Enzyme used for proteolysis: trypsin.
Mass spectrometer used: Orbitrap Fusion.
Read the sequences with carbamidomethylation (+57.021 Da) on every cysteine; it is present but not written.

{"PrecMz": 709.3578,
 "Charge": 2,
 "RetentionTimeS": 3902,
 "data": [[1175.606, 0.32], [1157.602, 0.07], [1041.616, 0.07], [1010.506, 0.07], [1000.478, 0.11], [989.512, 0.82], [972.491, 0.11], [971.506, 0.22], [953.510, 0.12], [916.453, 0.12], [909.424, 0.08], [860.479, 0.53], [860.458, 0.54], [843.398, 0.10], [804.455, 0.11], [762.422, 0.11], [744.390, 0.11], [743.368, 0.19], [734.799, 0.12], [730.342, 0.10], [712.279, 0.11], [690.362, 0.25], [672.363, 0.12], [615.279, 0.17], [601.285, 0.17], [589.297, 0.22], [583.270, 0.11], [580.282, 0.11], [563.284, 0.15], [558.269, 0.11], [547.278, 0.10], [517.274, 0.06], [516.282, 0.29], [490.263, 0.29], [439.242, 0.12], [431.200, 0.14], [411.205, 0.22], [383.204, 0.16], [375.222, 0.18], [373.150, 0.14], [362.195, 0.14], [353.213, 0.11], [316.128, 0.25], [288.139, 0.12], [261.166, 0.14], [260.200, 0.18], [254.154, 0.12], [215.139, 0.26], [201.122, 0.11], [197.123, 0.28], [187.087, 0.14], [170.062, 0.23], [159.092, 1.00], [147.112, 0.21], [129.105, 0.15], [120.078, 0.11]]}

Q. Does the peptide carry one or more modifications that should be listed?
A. Nope.

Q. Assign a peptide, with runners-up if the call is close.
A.
  ELWEGLTVDDIK, probability 99%

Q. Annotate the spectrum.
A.
- y1, 147.11
- imm(W), 159.09
- internal-TV, 201.12
- a2, 215.14
- y2, 260.20
- internal-WE, 316.13
- internal-WEG, 373.15
- y3, 375.22
- b3-H2O, 411.21
- b5, 615.28
- y6-H2O, 672.36
- y6, 690.36
- y8, 860.48
- y9-H2O, 971.51
- y9-NH3, 972.49
- y9, 989.51
- y10-H2O, 1157.60
- y10, 1175.61

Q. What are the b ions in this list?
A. b5.

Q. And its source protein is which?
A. Succinyl-CoA:3-ketoacid-coenzyme A transferase (G2HGY4, Pan troglodytes), residues 485 to 496 (not unique: other genes encoding it, 1).

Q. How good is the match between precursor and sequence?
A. Compared with the calculated m/z (709.3641), the error amounts to -8.9 ppm.